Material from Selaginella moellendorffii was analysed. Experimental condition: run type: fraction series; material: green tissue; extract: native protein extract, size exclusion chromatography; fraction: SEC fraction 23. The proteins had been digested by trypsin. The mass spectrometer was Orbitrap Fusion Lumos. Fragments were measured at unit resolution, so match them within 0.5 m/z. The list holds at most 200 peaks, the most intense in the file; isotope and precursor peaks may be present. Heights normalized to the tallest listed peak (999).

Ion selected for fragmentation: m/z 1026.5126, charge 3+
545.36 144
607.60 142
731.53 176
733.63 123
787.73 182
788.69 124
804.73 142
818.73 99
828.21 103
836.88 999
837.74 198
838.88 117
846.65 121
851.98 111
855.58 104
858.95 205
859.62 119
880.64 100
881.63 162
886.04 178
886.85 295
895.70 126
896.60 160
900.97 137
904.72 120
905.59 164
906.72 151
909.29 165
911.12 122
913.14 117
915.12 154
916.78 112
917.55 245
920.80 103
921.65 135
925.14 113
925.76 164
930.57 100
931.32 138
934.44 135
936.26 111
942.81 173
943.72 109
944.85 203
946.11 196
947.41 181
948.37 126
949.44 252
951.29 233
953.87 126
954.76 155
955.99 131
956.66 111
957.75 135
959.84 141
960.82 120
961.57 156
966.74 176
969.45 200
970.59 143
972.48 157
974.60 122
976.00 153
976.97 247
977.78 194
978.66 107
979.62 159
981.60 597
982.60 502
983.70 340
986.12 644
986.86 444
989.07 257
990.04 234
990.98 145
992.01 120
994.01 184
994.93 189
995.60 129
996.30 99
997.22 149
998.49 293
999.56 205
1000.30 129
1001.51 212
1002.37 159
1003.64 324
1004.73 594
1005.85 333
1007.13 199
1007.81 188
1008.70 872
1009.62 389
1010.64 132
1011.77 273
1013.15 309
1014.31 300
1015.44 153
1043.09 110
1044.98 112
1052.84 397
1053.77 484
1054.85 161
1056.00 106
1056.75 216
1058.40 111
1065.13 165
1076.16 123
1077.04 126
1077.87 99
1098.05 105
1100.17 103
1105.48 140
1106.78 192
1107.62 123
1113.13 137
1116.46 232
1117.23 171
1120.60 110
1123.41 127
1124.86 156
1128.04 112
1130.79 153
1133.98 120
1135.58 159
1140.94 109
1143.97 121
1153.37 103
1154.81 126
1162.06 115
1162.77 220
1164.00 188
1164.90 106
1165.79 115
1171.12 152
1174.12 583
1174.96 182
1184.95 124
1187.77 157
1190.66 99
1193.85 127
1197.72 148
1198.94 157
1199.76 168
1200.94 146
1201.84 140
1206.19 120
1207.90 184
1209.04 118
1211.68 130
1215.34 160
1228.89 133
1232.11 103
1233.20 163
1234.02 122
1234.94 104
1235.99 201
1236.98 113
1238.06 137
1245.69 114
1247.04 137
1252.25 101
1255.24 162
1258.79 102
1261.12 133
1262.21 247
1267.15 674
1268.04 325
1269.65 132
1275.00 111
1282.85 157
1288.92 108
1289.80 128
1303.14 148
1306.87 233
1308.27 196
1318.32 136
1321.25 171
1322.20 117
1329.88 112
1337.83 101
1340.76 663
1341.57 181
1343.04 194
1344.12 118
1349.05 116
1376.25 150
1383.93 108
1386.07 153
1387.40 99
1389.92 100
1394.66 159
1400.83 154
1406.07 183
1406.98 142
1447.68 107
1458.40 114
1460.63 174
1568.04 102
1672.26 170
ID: DPNAFWDFLSLVPESM[Oxidation]HQ[Deamidated]LLITFSPR
Estimated confidence: unlikely
Annotation: [(836.88, "y14++"), (986.86, "y17++"), (1043.09, "y18++"), (1174.12, "y20++"), (1267.15, "y21++"), (1340.76, "y22++"), (1376.25, "y23++")]